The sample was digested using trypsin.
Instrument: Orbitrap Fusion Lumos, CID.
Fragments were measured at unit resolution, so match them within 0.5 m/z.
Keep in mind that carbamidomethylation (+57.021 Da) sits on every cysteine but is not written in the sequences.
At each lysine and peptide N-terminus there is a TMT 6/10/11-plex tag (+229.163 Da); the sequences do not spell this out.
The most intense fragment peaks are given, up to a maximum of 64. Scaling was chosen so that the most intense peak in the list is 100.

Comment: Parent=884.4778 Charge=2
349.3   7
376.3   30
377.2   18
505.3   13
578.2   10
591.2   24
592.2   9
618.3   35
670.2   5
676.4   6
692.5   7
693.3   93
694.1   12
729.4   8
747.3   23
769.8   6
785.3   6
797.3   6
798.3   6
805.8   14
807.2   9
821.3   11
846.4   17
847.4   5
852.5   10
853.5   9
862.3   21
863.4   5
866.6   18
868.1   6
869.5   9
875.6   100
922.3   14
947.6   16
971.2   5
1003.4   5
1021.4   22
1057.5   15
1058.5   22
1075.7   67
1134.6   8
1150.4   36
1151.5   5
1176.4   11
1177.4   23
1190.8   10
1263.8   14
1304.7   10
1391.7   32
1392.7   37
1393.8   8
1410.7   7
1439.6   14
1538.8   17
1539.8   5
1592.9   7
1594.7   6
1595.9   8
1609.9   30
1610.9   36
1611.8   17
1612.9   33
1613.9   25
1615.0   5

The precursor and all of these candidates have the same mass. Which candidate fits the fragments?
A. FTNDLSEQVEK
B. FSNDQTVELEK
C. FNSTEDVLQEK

FSNDQTVELEK (B). Ion matches (b and y): 8 for A, 19 for B and 8 for C.

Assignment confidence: 99%
Ion assignments:
376.3  y1+
505.3  y2+
618.3  y3+
747.3  y4+
846.4  y5+
947.6  y6+
1075.7  y7+
1190.8  y8+
1304.7  y9+
1391.7  y10+
578.2  b3+
693.3  b4+
821.3  b5+
922.3  b6+
1021.4  b7+
1150.4  b8+
1263.8  b9+
1392.7  b10+
729.4  y4-H2O+
1058.5  y7-NH3+
676.4  b4-NH3+
1003.4  b7-H2O+
349.3  a1+
875.6  precursor-H2O++
694.1  b4+ 13C
847.4  y5+ 13C
1151.5  b8+ 13C
1393.8  b10+ 13C